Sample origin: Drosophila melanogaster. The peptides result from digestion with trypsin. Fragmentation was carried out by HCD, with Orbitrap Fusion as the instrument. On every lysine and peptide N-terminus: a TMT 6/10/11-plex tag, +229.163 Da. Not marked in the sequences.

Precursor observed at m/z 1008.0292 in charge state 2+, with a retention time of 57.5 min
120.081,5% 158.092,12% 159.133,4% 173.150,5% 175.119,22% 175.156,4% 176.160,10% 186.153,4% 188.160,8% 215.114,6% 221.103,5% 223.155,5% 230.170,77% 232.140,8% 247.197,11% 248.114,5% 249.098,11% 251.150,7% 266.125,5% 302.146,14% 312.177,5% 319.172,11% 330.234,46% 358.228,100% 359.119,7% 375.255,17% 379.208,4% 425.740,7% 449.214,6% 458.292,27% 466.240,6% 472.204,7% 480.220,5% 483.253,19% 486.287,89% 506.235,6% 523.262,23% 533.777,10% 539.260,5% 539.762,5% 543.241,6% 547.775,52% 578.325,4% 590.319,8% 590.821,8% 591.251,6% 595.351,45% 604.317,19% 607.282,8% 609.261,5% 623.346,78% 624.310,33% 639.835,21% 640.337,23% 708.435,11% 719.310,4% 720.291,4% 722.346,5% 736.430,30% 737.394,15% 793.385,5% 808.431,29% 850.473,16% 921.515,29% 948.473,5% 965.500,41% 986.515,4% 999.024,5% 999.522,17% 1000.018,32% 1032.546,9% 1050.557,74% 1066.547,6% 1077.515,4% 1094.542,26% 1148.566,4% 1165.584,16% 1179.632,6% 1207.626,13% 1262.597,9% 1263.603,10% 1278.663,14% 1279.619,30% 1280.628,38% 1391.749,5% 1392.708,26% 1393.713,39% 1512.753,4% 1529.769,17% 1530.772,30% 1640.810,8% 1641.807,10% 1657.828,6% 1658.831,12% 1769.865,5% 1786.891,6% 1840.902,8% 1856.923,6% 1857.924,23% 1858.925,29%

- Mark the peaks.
  y1 +R 175.119
y2 +G 232.140
y3 +S 319.172
y4 +F 466.240
y5 +G 523.262
y6 +T 624.310
y7 +I 737.394
y8 +A 808.431
y9 +I 921.515
y10 +E 1050.557
y11 +D 1165.584
y12 +N 1279.619
y13 +L 1392.708
y14 +H 1529.769
y15 +Q 1657.828
b1 +Q 358.228
b2 +Q 486.287
b3 +H 623.346
b4 +L 736.430
b5 +N 850.473
b6 +D 965.500
b7 +E 1094.542
b8 +I 1207.626
b8(2+) 604.317
b9 +A 1278.663
b9(2+) 639.835
b10 +I 1391.749
y1-17 158.092
y2-17 215.114
y3-17 302.146
y4-17 449.214
y5-17 506.235
y6-17 607.282
y10-18 1032.546
y11-17 1148.566
y12-17 1262.597
y14-17 1512.753
y15-17 1640.810
b6-17 948.473
b7-17 1077.515
a1 330.234
a2 458.292
a3 595.351
a4 708.435
a7 1066.547
a8 1179.632
parent-18(2+) 999.024
parent-17(2+) 999.522
int HL-28 223.155
int HL 251.150
int QH 266.125
int NDE 359.119
int QHL 379.208
int LNDE 472.204
int HLND 480.220
imm F 120.081
intact tag 230.170
b9(2+) iso1 640.337
parent-17(2+) iso1 1000.018
y12-17 iso1 1263.603
y12 iso1 1280.628
y13 iso1 1393.713
y14 iso1 1530.772
y15-17 iso1 1641.807

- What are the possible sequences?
  QQHLNDEIAITGFSGR
Estimated confidence: high, 99%

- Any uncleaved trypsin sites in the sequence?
  Count: 0.